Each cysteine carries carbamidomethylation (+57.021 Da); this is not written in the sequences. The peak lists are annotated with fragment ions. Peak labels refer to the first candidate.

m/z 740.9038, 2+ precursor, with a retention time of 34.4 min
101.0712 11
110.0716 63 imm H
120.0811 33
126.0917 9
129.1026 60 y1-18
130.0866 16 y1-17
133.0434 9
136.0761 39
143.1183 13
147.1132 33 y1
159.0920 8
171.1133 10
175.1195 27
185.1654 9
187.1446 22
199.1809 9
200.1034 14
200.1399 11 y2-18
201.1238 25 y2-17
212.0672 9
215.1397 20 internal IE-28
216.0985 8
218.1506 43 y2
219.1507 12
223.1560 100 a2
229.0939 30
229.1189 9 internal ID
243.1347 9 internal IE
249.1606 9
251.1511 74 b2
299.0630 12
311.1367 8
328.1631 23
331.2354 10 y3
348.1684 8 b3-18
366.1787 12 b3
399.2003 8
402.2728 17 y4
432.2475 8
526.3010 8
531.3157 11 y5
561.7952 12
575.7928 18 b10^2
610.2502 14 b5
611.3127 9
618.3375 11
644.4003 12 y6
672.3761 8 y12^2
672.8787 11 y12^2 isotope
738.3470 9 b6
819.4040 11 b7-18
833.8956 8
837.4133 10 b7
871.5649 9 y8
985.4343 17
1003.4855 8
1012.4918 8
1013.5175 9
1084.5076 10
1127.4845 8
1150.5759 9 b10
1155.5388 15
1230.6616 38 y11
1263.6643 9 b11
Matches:
1) HIDEDKVIEAIAK [99%]
Modifications: none; Precursor error: -0.2 ppm; Share of listed intensity explained: 60%; Cleavages seen: 11 of 12; Precursor neutral mass: 1479.793 Da

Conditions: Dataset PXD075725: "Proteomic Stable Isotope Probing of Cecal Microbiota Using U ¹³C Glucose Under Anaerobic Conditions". Sample details: organism: mouse cecal microbiota; treatment: 100% U-13C glucose labelling; medium: deoxygenated M9 medium with 0.3 g/L sodium thioglycolate; setting: anaerobic incubation. The sample was digested using trypsin. Data were collected with HCD fragmentation on Orbitrap Fusion Lumos.